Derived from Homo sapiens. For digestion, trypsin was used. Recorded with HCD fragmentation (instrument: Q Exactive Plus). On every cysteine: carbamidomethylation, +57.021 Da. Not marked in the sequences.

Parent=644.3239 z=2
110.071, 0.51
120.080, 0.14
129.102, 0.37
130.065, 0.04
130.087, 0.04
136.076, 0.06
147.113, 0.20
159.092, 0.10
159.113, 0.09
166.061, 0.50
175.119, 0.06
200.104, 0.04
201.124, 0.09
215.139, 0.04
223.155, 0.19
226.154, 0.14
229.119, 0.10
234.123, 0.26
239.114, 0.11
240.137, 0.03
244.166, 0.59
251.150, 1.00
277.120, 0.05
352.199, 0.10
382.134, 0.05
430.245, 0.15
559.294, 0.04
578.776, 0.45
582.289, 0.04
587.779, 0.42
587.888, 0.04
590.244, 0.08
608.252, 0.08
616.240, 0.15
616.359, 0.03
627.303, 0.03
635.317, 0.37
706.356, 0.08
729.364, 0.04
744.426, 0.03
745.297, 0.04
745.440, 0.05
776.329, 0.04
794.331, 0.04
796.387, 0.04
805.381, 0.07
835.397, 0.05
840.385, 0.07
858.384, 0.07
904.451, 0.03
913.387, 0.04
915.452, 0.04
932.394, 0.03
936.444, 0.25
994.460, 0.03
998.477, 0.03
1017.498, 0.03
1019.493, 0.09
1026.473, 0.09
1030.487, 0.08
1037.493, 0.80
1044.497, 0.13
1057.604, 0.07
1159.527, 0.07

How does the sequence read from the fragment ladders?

The precursor is at m/z 644.3239, its charge is 2+, and its neutral mass is 1286.633 Da.

y series, C-terminal residue first, counted from water plus a proton (19.018):
y1 147.113: +128.095 = K
y2 244.166: +97.053 = P
y3 430.245: +186.079 = W
y4 559.294: +129.049 = E
y5 706.356: +147.062 = F
y6 835.397: +129.041 = E
y7 936.444: +101.047 = T
y8 1037.493: +101.049 = T
The whole peptide (MH+) lies 250.15 above the last y ion, matching a gap that fits H + L/I (order open)

Here is the b series, read from the N-terminus and starting from a proton (1.007):
b2 251.150: +250.143 = a gap that fits H + L/I (order open)
b3 352.199: +101.049 = T
b5 582.289: +230.090 = a gap that fits E + T, or M + V (order open)
b6 729.364: +147.075 = F

What the steps support is [250.143]TTEFEWPK; they leave the rest open.

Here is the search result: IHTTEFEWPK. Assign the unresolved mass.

IH accounts for the 250.143 gap (calc. 250.143).
Its calculated mass is 1286.630 Da, and the precursor gives 1286.633.

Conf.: 0.99
What each peak is: y(1) = 147.113 | y(2) = 244.166 | y(3) = 430.245 | y(4) = 559.294 | y(5) = 706.356 | y(6) = 835.397 | y(7) = 936.444 | y(8) = 1037.493 | y(9)²⁺ = 587.779 | b(2) = 251.150 | b(3) = 352.199 | b(5) = 582.289 | b(6) = 729.364 | y(1)-H2O = 129.102 | y(1)-NH3 = 130.087 | y(2)-H2O = 226.154 | y(8)-H2O = 1019.493 | y(9)-H2O²⁺ = 578.776 | b(7)-H2O = 840.385 | b(8)-H2O = 1026.473 | a(2) = 223.155 | p-H2O²⁺ = 635.317 | internal HT = 239.114 | internal EF = 277.120 | immonium H = 110.071 | immonium F = 120.080 | immonium W = 159.092